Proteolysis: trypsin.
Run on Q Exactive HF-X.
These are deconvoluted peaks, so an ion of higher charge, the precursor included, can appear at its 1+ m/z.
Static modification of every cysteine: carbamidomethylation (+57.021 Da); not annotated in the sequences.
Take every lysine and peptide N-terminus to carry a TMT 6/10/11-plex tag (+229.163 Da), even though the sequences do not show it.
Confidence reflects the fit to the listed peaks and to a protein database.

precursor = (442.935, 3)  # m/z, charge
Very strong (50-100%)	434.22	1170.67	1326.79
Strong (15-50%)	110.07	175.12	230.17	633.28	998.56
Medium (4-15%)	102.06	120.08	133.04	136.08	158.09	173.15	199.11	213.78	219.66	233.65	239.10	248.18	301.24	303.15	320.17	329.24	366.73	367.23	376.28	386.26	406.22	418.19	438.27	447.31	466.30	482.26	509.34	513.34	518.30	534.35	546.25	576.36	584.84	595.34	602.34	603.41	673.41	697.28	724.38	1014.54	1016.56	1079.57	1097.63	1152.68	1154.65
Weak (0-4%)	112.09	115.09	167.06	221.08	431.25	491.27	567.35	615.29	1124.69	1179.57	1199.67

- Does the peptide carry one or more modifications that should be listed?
  No reportable modification.

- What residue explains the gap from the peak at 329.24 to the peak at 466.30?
  Between the peaks lies a gap of 137.06, matching histidine (H), for which the residue mass is 137.06.

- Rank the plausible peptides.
    VHEEAKR - 95%

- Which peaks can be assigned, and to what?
  * 102.06 = Imm-E
* 110.07 = Imm-H
* 112.09 = Imm-R-NH3
* 158.09 = y1-NH3
* 175.12 = y1
* 230.17 = intact tag
* 233.65 = b2++
* 301.24 = a1
* 329.24 = b1
* 366.73 = y4++
* 431.25 = y5++
* 466.30 = b2
* 491.27 = y6-NH3++
* 567.35 = a3
* 595.34 = b3
* 603.41 = y3
* 724.38 = b4
* 998.56 = y6
* 1124.69 = a6
* 1152.68 = b6
* 1326.79 = prec

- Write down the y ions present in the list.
  y1, y3, y4, y5 and y6.

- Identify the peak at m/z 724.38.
  m/z 724.38 is b4: the first 4 residues (VHEE), charge 1+.